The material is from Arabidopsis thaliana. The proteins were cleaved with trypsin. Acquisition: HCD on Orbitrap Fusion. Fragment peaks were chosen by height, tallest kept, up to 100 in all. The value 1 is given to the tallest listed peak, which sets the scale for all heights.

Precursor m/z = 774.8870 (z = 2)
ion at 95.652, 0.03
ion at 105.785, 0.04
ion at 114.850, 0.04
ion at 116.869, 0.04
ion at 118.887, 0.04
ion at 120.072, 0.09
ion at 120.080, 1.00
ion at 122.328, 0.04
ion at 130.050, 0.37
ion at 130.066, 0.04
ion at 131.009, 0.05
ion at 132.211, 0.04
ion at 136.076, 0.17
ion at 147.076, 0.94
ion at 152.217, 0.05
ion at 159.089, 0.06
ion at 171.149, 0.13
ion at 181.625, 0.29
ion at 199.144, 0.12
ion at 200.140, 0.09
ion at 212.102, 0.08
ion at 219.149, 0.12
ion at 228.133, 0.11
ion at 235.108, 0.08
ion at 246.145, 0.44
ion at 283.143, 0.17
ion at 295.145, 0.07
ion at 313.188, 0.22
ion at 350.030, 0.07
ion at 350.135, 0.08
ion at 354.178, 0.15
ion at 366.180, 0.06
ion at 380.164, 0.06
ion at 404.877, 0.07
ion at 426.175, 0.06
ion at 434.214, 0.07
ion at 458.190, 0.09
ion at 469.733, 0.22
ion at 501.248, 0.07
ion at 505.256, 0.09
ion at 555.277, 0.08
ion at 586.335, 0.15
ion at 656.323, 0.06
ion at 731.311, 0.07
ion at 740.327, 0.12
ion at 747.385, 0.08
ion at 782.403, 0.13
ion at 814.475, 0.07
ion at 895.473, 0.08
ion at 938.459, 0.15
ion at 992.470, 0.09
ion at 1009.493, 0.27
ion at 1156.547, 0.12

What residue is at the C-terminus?
Q, glutamine.

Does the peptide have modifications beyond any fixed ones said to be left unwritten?
Nope.

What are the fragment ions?
120.080 -> F immonium; 130.050 -> y_1-NH3; 147.076 -> y_1; 171.149 -> a_2; 199.144 -> b_2; 212.102 -> int. PN; 228.133 -> y_2-H2O; 246.145 -> y_2; 295.145 -> int. FF; 313.188 -> b_3; 354.178 -> int. PNAA; 366.180 -> int. AFF; 458.190 -> int. NIDD; 501.248 -> int. PNAAF; 656.323 -> b_6; 938.459 -> b_9; 992.470 -> b_10-NH3; 1009.493 -> b_10

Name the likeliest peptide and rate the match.
VVNIDDPNAAFFVQ, 0.99

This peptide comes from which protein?
UDP-N-acetylmuramoyl-L-alanyl-D-glutamate--2,6-diaminopimelate ligase MurE homolog, chloroplastic (MURE, F4I3P9), residues 479 to 492 (other genes whose proteins hold it: 3).

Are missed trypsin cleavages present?
It has none.